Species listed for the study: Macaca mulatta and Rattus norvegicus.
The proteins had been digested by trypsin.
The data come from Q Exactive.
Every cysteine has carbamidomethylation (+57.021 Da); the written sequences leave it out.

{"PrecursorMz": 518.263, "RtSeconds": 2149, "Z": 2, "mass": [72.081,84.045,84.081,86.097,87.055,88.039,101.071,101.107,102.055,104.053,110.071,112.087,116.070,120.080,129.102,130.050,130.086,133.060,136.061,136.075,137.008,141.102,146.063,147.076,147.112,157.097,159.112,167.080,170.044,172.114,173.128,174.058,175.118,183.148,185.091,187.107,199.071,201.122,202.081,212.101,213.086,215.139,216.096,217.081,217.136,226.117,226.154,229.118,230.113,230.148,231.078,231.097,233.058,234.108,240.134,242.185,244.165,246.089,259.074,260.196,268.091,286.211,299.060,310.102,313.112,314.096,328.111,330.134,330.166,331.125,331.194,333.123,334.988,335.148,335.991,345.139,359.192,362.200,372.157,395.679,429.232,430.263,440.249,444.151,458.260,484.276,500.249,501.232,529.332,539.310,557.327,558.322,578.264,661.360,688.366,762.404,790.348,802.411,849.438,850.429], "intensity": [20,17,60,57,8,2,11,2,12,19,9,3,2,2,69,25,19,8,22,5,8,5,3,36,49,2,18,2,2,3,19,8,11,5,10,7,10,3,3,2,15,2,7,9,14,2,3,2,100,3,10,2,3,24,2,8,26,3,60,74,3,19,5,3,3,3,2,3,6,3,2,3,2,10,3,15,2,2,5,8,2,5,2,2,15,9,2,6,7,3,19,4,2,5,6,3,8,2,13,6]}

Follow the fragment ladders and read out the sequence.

The 2+ precursor at m/z 518.263 corresponds to a neutral mass of 1034.511 Da.

y ladder, starting at 19.018 for water plus a proton, read from the C-terminus:
y1 147.076: +128.058 = Q
y2 234.108: +87.032 = S
y? 578.264: +344.156 = unidentified residues
Step from the final y ion to the whole peptide (MH+): 457.25 = unidentified residues

b ladder from the N-terminus, baseline proton = 1.007:
b2 230.148: +229.141 = possibly K + T
b3 359.192: +129.044 = E
b4 458.260: +99.068 = V
b5 557.327: +99.067 = V
b6 688.366: +131.039 = M
b7 802.411: +114.045 = N
How far from the last b ion to MH+ minus water? 215.10 = possibly N + T, or Q + S

What the steps support is [229.141 Da]EVVMNSQ; they leave the rest open.

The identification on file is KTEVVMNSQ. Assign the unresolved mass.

229.141 = KT (calculated 229.143)
Its calculated mass is 1034.507 Da, and the precursor gives 1034.511.

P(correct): 99%
Peaks accounted for:
* 72.081 = imm V
* 84.045 = imm E-H2O
* 84.081 = imm K-NH3
* 87.055 = imm N
* 101.071 = imm Q
* 101.107 = a1
* 102.055 = imm E
* 104.053 = imm M
* 130.050 = y1-NH3
* 147.076 = y1
* 216.096 = y2-H2O
* 217.081 = y2-NH3
* 230.148 = b2
* 234.108 = y2
* 331.125 = y3-NH3
* 331.194 = a3
* 359.192 = b3
* 430.263 = a4
* 440.249 = b4-H2O
* 458.260 = b4
* 529.332 = a5
* 557.327 = b5
* 578.264 = y5
* 688.366 = b6
* 802.411 = b7